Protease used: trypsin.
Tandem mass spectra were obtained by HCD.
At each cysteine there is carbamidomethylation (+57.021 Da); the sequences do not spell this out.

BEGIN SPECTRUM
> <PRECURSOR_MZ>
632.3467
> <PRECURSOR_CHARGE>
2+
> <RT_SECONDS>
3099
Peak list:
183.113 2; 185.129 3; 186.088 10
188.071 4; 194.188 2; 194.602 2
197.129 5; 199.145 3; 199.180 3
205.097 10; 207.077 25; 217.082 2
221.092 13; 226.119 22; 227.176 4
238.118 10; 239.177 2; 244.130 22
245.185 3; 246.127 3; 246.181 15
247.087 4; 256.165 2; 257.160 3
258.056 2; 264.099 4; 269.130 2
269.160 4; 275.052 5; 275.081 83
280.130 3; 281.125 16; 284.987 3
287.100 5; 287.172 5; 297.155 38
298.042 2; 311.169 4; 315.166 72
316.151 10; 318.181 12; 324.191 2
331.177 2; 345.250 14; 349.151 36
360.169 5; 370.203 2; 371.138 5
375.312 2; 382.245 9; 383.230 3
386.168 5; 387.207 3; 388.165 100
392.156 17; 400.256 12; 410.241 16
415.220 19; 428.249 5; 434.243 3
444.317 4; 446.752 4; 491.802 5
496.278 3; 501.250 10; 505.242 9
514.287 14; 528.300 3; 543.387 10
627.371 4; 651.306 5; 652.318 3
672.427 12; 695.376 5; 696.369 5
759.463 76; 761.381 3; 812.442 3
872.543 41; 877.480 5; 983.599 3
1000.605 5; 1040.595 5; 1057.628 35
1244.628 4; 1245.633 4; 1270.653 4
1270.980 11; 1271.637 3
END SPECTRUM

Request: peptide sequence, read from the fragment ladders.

Given a precursor m/z of 632.3467 and a charge of 2+, the neutral mass equals 1262.679 Da.

In the y series, reading runs from the C-terminus and begins at water plus a proton (19.018):
y2 246.181: +227.163 = a gap that may be K + V (this step gives no order)
y3 345.250: +99.069 = V
y4 444.317: +99.067 = V
y5 543.387: +99.070 = V
y6 672.427: +129.040 = E
y7 759.463: +87.036 = S
y8 872.543: +113.080 = L/I
y9 1000.605: +128.062 = Q
y10 1057.628: +57.023 = G
Delta mass, final y ion to intact peptide (MH+): 206.06 = Y with the terminal +43.01

Starting from a proton (1.007), the b series reads from the N-terminus:
b1 207.077: +206.070 = Y with the terminal +43.01
b2 264.099: +57.022 = G
b3 392.156: +128.057 = Q
b4 505.242: +113.086 = L/I

Reading, N- to C-terminus: [+43.0058]-YGQLSEVVV[227.163] (unresolved stretches are given as masses). I and L are not distinguished.

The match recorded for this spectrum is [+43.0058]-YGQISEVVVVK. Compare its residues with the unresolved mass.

227.163 Da is VK, whose residues add up to 227.163.
Total: 1262.687 Da calculated, 1262.679 Da from the precursor.

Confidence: probable
Peak identities: 246.18 -> y2, 345.25 -> y3, 444.32 -> y4, 543.39 -> y5, 672.43 -> y6, 759.46 -> y7, 872.54 -> y8, 1000.61 -> y9, 1057.63 -> y10, 207.08 -> b1, 264.10 -> b2, 392.16 -> b3, 505.24 -> b4, 491.80 -> y9-H2O++, 1040.60 -> y10-NH3, 316.15 -> int. SEV, 415.22 -> int. SEVV